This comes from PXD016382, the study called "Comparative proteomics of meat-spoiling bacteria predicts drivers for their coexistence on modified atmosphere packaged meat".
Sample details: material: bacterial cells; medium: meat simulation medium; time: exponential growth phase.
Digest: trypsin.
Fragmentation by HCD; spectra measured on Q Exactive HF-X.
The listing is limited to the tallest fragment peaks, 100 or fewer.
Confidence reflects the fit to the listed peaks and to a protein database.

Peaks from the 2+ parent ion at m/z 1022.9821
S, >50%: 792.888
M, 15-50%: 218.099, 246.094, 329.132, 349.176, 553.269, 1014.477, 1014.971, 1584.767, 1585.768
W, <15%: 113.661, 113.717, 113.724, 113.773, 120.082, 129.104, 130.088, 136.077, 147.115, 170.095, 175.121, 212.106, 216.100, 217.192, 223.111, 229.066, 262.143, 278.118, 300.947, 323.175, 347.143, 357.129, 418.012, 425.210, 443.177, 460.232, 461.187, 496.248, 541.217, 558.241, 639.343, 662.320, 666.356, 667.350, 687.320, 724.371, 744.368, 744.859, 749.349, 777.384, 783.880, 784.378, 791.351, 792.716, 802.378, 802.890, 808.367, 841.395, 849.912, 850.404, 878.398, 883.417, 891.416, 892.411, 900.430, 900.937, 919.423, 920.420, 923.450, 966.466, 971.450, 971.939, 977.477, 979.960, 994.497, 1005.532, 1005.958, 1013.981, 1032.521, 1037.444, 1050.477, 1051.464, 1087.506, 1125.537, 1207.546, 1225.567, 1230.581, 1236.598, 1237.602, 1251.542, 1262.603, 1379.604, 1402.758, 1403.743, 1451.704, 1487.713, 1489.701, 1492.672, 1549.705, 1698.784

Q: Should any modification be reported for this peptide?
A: No, nothing to report.

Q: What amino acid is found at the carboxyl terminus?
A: Lysine (K).

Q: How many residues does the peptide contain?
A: Number of residues: 18.

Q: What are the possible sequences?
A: NMTNPPQHMAEQLGFSDK - high, 99%

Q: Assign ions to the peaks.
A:
* 120.08 = imm. F
* 129.10 = y1-H2O
* 130.09 = y1-NH3
* 147.12 = y1
* 212.11 = int NP
* 216.10 = int TN
* 218.10 = a2
* 229.07 = b2-NH3
* 246.09 = b2
* 262.14 = y2
* 323.18 = int PPQ
* 329.13 = b3-H2O
* 347.14 = b3
* 349.18 = y3
* 443.18 = b4-H2O
* 461.19 = b4
* 496.25 = y4
* 541.22 = b5-NH3
* 553.27 = y5
* 558.24 = b5
* 662.32 = int PPQHMA
* 666.36 = y6
* 687.32 = y12-NH3++
* 744.37 = y13++
* 777.38 = y7-NH3
* 783.88 = y14-H2O++
* 784.38 = y14-NH3++
* 792.89 = y14++
* 841.40 = y15-NH3++
* 849.91 = y15++
* 892.41 = b16++
* 900.43 = y16++
* 900.94 = y16++ isotope
* 920.42 = b8
* 923.45 = y8
* 977.48 = y9-NH3
* 994.50 = y9
* 1013.98 = parent-H2O++
* 1051.46 = b9
* 1125.54 = y10
* 1251.54 = b11
* 1262.60 = y11
* 1379.60 = b12
* 1487.71 = y13
* 1549.71 = b14
* 1584.77 = y14
* 1585.77 = y14 isotope

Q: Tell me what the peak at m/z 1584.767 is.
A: The ion observed at m/z 1584.767 is y14. It represents the last 14 residues (PPQHMAEQLGFSDK), charge 1+.